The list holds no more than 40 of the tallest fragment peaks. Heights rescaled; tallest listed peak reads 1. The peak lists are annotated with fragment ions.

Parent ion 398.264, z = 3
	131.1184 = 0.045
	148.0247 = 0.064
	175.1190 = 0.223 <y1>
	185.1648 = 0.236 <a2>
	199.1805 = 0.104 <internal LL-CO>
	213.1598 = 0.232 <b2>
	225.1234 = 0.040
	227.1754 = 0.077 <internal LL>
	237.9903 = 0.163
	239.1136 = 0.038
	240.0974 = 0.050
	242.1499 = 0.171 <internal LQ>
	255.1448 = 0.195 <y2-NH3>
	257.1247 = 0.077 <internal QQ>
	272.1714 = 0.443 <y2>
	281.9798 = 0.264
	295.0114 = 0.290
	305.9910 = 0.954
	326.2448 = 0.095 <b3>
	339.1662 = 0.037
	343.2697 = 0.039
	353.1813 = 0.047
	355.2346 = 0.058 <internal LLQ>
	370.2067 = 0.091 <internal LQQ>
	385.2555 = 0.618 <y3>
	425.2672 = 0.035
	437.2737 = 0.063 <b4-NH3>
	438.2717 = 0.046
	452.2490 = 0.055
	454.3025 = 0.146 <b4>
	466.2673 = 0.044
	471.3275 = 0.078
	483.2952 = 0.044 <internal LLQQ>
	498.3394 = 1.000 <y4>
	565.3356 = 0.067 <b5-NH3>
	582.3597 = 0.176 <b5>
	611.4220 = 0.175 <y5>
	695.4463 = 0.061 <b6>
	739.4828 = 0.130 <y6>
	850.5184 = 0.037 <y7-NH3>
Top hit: VLLQQLLLPR
ID confidence: 0.99
Modifications: none
Elemental formula: C56H101N15O13
Matched intensity: 66%
Backbone bonds with an ion: 8 of 9
Taxon: Homo sapiens
Residues the ladder does not order: V1-L2

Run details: Sample species: Homo sapiens. The proteins were cleaved with trypsin. Ion dissociation was performed by HCD.